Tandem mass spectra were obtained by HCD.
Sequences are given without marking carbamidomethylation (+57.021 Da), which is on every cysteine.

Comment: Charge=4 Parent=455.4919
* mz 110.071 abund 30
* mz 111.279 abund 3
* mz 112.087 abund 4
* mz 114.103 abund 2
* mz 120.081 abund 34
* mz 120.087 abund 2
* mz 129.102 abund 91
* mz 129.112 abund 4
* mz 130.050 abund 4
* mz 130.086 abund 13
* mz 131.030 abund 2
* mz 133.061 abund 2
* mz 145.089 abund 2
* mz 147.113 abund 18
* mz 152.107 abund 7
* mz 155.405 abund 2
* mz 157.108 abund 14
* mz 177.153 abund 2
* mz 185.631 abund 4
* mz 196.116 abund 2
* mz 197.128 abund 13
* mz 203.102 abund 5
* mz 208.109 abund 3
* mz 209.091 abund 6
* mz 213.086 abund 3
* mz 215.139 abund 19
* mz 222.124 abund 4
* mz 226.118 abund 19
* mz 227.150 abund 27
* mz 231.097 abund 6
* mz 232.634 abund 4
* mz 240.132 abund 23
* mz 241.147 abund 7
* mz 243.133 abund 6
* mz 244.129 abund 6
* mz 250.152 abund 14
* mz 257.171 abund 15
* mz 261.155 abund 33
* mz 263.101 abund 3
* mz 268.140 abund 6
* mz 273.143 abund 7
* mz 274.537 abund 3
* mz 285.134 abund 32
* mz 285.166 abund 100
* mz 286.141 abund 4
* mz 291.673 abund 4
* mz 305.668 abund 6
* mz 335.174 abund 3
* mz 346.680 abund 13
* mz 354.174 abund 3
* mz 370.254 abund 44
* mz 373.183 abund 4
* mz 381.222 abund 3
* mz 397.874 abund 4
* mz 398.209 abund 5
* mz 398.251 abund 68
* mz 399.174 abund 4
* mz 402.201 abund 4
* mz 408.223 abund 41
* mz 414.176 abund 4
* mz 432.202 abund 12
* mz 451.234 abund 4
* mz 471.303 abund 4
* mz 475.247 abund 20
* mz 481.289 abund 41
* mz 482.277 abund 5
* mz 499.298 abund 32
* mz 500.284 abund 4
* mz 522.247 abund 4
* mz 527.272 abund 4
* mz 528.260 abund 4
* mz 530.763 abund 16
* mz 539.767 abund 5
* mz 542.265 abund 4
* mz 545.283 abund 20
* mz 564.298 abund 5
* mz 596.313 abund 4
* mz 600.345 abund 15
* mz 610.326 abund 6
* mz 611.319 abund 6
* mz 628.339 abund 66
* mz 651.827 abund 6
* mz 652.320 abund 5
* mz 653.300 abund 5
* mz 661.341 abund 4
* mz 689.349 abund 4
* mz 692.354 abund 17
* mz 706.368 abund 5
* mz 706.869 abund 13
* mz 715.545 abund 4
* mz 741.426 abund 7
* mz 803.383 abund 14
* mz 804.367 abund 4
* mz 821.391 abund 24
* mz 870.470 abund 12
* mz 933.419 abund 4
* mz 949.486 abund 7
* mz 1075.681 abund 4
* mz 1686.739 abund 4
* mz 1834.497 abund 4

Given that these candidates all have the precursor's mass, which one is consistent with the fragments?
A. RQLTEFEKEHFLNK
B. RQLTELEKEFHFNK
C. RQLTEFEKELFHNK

Option B. b and y ion matches: 9 for A, 22 for B and 12 for C.

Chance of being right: 0.99
Peaks accounted for: Imm-H = 110.071 | Imm-R-NH3 = 112.087 | Imm-F = 120.081 | y_1-H2O = 129.102 | a_1 = 129.112 | y_1-NH3 = 130.086 | y_1 = 147.113 | internal LT-H2O = 197.128 | internal TE-CO = 203.102 | internal TE-H2O = 213.086 | internal LT = 215.139 | internal TE = 231.097 | b_4-H2O++ = 241.147 | internal EL = 243.133 | y_2-NH3 = 244.129 | b_4++ = 250.152 | a_2 = 257.171 | y_2 = 261.155 | b_2-NH3 = 268.140 | y_4++ = 273.143 | internal FH = 285.134 | b_2 = 285.166 | b_5-H2O++ = 305.668 | y_5++ = 346.680 | a_3 = 370.254 | b_3-NH3 = 381.222 | y_9+++ = 397.874 | y_9+++ iso1 = 398.209 | b_3 = 398.251 | internal HFN = 399.174 | y_3 = 408.223 | internal EFH = 414.176 | internal FHF = 432.202 | precursor-NH3++++ = 451.234 | a_4 = 471.303 | y_7++ = 475.247 | b_4-H2O = 481.289 | b_4-NH3 = 482.277 | b_4 = 499.298 | y_4-H2O = 527.272 | y_4-NH3 = 528.260 | y_8-H2O++ = 530.763 | y_8++ = 539.767 | y_4 = 545.283 | b_9++ = 564.298 | y_9++ = 596.313 | a_5 = 600.345 | b_5-H2O = 610.326 | b_5-NH3 = 611.319 | b_5 = 628.339 | y_10-H2O++ = 651.827 | y_10-NH3++ = 652.320 | y_5 = 692.354 | b_11++ = 706.368 | b_6 = 741.426 | y_6-H2O = 803.383 | y_6-NH3 = 804.367 | y_6 = 821.391 | b_7 = 870.470 | y_7 = 949.486